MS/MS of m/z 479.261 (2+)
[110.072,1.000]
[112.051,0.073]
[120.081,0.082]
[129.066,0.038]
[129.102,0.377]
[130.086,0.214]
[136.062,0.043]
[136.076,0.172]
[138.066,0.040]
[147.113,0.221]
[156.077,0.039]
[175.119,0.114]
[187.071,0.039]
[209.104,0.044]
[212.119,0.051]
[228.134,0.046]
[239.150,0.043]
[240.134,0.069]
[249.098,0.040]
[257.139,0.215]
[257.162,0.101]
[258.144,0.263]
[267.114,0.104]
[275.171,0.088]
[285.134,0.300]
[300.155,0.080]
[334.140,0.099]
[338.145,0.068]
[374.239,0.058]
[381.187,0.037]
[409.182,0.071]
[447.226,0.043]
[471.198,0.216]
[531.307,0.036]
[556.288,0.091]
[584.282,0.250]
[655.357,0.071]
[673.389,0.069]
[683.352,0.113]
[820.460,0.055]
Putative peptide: HFGEIVQK - confident
Molecular formula: C44H68N12O12 | Calculated monoisotopic mass: 956.5080 Da | Backbone bonds with an ion: 6 of 7
Peaks accounted for:
imm(H) 110.072
imm(F) 120.081
y1-H2O 129.102
y1-NH3 130.086
y1 147.113
int(GE) 187.071
int(VQ) 228.134
a2 257.139
y2-H2O 257.162
y2-NH3 258.144
y2 275.171
b2 285.134
int(GEI) 300.155
int(FGE) 334.140
y3 374.239
int(FGEI) 447.226
b4 471.198
a5 556.288
b5 584.282
a6 655.357
y6 673.389
b6 683.352
y7 820.460

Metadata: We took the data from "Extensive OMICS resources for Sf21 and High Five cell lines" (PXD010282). Organisms in this study: Spodoptera frugiperda and Trichoplusia ni. Experimental condition: strain: Sf21; material: cells; extract: tryptic peptides, high pH reversed-phase prefractionated; method: MaxQuant Andromeda peak list, HCD FTMS. Protease: trypsin. Charge deconvolution was applied to those fragments whose charge was readable.